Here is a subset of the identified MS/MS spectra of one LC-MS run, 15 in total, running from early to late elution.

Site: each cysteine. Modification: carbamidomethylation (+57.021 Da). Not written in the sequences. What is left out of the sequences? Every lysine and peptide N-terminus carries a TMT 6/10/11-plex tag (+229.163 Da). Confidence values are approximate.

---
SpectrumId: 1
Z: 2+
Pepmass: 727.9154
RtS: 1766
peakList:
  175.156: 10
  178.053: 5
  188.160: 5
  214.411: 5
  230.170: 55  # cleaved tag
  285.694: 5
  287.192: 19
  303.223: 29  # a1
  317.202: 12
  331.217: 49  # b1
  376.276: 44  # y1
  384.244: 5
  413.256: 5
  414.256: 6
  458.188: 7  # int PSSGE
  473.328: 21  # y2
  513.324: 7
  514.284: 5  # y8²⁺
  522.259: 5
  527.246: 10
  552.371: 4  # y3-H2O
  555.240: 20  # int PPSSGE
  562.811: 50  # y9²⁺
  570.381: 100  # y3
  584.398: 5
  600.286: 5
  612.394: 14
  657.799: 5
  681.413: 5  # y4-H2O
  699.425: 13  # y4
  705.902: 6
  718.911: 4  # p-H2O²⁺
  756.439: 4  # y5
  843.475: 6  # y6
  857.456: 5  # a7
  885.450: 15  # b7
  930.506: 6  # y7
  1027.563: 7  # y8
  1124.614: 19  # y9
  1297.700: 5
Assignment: TPPSSGEPPK - 0.99
Modified residues: only the fixed ones
Bond coverage: 9 of 9

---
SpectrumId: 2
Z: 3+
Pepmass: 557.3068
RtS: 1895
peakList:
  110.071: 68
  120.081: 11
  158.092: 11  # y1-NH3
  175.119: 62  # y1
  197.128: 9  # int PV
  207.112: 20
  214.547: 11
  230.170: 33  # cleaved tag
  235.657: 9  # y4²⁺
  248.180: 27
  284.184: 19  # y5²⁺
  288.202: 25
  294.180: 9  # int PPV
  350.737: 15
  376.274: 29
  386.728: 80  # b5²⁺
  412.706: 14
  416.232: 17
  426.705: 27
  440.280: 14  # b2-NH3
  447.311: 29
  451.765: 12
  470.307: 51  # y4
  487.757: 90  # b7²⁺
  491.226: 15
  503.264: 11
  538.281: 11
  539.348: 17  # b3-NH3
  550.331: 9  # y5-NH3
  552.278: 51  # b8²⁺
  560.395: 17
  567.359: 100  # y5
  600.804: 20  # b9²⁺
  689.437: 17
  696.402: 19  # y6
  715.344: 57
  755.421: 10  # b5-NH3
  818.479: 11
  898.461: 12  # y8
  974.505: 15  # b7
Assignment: RAVTDSDEPPVVR - 0.90
Modified residues: only the fixed ones
Bond coverage: 5 of 12

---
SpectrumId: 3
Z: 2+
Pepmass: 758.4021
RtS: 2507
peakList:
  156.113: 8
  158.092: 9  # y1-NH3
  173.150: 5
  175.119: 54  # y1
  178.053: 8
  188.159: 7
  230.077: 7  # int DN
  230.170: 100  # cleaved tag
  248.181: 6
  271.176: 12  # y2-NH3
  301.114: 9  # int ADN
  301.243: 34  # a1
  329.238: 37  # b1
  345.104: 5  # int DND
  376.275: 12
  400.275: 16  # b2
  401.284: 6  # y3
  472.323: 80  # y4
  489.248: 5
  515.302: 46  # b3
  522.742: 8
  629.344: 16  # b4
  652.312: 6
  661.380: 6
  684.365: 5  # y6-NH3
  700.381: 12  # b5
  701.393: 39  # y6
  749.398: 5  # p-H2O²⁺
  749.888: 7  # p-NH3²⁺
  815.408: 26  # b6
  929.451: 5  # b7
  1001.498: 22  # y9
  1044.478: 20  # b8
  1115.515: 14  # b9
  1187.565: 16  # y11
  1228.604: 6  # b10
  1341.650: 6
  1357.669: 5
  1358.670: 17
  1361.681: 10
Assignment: VADNADNDALLR - 0.99
Modified residues: only the fixed ones
Bond coverage: 11 of 11

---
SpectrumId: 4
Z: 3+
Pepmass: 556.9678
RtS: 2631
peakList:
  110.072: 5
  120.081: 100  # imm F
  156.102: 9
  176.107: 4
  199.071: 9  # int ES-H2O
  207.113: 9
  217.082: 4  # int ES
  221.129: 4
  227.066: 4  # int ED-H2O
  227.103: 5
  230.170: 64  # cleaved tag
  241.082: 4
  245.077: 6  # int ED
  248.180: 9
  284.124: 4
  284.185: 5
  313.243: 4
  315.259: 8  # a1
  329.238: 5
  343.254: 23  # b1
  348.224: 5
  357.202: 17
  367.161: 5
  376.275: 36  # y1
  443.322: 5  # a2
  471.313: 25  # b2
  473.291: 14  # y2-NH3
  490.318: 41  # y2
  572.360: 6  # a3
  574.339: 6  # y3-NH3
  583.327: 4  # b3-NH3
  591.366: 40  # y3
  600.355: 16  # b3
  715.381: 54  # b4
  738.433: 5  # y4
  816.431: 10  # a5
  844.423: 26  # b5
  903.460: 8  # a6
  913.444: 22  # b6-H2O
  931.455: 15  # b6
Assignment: LQEDESFTNK - 0.99
Modified residues: only the fixed ones
Bond coverage: 9 of 9

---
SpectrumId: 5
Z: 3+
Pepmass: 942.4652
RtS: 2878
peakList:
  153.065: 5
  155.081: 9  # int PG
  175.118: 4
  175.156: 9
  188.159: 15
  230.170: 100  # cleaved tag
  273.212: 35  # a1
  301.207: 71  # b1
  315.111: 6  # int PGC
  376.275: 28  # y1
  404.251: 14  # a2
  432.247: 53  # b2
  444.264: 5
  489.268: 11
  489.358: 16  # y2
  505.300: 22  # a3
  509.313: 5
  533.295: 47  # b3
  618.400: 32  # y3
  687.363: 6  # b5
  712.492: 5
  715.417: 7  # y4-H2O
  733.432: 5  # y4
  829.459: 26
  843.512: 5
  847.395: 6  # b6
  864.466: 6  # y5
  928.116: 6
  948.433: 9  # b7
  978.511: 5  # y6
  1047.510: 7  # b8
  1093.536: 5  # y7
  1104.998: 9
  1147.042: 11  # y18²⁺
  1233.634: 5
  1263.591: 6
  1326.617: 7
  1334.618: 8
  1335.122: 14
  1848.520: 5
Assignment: AMTPGCTVQACGLRDNMDELK - 0.99
Modified residues: only the fixed ones
Bond coverage: 14 of 20

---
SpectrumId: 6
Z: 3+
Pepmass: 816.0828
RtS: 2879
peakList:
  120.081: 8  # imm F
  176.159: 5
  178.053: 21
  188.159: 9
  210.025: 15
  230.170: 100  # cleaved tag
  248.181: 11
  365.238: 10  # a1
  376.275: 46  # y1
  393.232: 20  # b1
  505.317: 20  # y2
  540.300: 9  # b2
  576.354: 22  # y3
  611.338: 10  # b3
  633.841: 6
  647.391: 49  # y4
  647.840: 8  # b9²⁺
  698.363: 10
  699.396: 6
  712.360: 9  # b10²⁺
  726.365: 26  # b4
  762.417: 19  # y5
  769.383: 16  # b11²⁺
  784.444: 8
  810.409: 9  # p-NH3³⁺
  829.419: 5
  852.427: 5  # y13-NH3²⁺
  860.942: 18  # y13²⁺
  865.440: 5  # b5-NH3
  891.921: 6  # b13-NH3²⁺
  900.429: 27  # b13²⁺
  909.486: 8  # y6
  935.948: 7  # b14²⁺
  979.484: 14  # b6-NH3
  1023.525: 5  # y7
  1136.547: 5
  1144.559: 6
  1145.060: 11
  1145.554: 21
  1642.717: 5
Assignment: YFADRNLGQENFDAAEK - 0.99
Modified residues: only the fixed ones
Bond coverage: 12 of 16

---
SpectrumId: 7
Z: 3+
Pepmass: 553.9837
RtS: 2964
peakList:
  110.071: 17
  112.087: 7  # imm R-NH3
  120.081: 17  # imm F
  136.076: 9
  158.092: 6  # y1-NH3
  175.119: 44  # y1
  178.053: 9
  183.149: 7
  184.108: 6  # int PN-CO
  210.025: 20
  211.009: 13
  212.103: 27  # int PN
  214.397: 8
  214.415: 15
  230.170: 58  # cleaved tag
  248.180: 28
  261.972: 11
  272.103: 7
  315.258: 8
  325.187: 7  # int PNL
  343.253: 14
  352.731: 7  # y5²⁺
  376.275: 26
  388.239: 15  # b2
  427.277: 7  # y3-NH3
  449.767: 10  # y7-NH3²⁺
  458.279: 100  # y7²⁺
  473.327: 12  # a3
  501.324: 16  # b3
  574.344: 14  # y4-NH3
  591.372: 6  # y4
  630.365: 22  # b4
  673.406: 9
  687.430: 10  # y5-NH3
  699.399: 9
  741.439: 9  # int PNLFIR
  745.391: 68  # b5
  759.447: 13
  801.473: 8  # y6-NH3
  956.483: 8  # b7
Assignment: GTLEDPNLFIRR - 0.99
Modified residues: only the fixed ones
Bond coverage: 7 of 11

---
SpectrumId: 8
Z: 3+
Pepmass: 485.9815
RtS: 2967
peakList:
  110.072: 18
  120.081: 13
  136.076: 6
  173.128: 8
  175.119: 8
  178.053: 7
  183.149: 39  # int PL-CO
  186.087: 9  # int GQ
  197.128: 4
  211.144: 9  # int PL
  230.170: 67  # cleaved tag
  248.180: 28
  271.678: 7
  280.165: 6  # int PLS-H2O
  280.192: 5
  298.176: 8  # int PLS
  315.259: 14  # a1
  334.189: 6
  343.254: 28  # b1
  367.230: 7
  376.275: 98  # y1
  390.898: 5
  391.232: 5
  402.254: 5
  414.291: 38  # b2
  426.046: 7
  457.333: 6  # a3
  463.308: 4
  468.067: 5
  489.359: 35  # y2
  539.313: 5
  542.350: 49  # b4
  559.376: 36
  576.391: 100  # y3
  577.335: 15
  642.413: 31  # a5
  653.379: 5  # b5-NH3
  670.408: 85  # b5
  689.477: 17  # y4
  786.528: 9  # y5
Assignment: IAAGQPLSIK - 0.99
Modified residues: only the fixed ones
Bond coverage: 8 of 9

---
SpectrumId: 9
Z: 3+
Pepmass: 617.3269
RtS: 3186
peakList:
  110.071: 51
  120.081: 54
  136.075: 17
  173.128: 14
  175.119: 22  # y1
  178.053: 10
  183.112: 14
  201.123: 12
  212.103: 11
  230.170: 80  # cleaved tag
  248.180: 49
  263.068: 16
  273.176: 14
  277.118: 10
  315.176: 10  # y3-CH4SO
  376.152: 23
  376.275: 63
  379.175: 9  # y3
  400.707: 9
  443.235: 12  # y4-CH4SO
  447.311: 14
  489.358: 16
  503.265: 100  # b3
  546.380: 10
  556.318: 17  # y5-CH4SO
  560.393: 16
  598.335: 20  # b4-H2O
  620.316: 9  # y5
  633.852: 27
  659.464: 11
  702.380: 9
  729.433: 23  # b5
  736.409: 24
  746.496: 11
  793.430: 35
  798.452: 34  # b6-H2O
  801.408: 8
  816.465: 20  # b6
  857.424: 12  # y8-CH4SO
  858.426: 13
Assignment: SADLISIGPM[+15.9949]LQGM[+15.9949]R - 0.90
Modified residues: oxidation on M10 and oxidation on M14
Bond coverage: 6 of 14

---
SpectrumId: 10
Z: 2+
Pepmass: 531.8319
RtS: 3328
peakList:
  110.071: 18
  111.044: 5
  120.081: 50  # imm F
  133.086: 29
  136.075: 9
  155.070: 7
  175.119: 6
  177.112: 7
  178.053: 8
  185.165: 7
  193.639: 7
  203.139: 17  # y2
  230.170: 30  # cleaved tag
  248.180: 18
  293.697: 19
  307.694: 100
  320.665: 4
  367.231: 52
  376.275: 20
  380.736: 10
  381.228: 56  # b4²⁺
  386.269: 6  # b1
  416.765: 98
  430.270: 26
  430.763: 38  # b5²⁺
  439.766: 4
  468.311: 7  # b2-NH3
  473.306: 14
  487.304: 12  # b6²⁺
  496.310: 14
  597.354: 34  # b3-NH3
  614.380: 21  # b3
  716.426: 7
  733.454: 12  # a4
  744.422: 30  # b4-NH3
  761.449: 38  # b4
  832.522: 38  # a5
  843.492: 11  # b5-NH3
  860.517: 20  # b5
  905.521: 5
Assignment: RVEFVLA - 0.90
Modified residues: only the fixed ones
Bond coverage: 5 of 6

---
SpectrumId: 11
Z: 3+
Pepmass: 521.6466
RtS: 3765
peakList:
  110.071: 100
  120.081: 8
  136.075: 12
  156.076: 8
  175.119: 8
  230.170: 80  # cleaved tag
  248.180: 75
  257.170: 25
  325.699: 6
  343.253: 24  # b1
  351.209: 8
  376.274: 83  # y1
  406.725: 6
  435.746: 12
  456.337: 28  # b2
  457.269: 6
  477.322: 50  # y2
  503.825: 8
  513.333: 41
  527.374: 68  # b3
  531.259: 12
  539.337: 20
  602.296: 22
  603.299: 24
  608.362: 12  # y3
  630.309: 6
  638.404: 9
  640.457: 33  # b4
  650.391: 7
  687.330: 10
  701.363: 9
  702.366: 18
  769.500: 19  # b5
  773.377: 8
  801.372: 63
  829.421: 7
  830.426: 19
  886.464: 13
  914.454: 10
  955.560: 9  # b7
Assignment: ILALEADMTK - 0.99
Modified residues: only the fixed ones
Bond coverage: 8 of 9

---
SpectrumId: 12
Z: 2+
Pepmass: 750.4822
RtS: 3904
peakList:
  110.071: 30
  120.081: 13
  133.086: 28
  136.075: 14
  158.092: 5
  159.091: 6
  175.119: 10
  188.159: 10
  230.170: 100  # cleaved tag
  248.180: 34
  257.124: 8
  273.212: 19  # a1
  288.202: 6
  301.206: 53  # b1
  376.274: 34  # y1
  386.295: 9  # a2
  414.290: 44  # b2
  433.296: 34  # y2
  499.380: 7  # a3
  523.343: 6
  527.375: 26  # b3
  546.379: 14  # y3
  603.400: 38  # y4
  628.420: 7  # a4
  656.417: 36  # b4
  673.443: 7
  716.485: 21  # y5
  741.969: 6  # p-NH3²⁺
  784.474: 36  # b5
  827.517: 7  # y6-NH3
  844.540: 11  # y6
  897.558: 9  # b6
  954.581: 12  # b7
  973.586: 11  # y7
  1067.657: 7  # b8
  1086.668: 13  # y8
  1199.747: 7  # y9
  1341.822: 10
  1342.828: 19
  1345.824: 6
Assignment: ALLEQLGLGK - 0.99
Modified residues: only the fixed ones
Bond coverage: 9 of 9

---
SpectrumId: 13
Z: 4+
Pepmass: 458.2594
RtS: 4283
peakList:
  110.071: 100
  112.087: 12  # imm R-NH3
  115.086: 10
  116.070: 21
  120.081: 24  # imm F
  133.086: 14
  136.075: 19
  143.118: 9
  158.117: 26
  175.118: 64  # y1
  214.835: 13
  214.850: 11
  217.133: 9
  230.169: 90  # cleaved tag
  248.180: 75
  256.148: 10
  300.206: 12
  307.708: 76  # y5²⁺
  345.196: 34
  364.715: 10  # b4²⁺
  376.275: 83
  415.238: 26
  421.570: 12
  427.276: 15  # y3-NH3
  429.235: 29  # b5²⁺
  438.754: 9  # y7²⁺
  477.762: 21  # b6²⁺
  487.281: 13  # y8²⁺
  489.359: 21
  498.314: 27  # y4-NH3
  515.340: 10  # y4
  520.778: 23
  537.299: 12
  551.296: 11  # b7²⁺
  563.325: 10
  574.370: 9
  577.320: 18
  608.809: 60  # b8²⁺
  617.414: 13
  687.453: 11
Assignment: VRENEPFDVALRR - 0.99
Modified residues: only the fixed ones
Bond coverage: 7 of 12

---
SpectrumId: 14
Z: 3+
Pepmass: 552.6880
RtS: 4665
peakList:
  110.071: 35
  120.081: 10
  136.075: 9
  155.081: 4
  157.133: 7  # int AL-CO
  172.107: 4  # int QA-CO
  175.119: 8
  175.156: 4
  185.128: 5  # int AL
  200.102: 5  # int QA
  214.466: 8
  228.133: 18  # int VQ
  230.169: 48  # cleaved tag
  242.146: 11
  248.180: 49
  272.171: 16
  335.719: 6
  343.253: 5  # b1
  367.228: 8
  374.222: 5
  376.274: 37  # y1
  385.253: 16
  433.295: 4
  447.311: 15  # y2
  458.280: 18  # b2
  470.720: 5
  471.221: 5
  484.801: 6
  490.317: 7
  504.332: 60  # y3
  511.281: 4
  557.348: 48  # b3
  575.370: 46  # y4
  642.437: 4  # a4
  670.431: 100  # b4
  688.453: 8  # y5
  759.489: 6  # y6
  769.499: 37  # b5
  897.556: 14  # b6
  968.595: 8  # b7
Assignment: IDVIVQALAGAK - 0.99
Modified residues: only the fixed ones
Bond coverage: 11 of 11

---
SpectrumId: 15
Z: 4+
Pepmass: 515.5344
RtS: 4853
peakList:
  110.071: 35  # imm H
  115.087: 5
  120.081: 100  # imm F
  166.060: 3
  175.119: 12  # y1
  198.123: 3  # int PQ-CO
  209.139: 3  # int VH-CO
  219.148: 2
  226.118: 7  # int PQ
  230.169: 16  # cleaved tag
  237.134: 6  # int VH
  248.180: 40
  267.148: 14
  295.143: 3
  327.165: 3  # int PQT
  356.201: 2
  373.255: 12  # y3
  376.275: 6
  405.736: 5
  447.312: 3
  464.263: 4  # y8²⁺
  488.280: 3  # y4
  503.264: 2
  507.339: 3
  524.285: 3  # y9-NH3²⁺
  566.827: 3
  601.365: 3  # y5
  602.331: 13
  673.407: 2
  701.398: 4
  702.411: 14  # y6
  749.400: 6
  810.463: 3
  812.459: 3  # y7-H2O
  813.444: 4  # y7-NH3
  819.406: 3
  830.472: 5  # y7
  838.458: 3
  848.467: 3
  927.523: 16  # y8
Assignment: FFVASDVHPQTLDVVR - 0.90
Modified residues: only the fixed ones
Bond coverage: 7 of 15

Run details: Enzymatic digestion was performed using trypsin.